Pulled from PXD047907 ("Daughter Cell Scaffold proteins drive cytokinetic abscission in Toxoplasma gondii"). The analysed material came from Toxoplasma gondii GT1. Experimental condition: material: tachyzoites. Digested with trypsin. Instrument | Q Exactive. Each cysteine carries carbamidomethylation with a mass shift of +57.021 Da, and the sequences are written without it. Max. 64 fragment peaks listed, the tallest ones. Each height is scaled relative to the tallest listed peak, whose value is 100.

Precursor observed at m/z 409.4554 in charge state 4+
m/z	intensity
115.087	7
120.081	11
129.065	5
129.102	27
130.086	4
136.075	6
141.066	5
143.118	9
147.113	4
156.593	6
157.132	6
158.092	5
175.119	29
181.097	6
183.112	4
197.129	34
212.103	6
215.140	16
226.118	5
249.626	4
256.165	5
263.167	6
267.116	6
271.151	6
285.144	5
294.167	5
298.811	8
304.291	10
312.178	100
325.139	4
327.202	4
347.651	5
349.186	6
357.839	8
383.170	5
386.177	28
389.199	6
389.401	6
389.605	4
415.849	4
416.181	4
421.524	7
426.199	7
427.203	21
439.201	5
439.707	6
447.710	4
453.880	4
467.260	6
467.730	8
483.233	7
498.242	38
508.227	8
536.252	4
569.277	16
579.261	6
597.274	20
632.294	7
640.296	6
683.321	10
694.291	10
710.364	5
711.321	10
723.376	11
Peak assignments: 156.59: y(2)++ | 158.09: y(1)-NH3+ | 175.12: y(1)+ | 212.10: int. PN | 215.14: a(2)+ | 249.63: y(4)++ | 271.15: int. NR | 285.14: y(5)++ | 294.17: y(2)-H2O+ | 298.81: y(8)+++ | 312.18: y(2)+ | 386.18: int. NRD | 427.20: y(3)+ | 439.20: y(8)-NH3++ | 447.71: y(8)++ | 483.23: int. NRDP | 498.24: y(4)+ | 569.28: y(5)+ | 640.30: y(11)++ | 683.32: y(6)+ | 723.38: b(6)-H2O+
Plausible peptides:
1. ELINRDPNNAADHR [0.99]
PTMs: none; Elemental formula: C66H107N25O24; Calculated mass: 1633.7921 Da; Intensity explained: 51%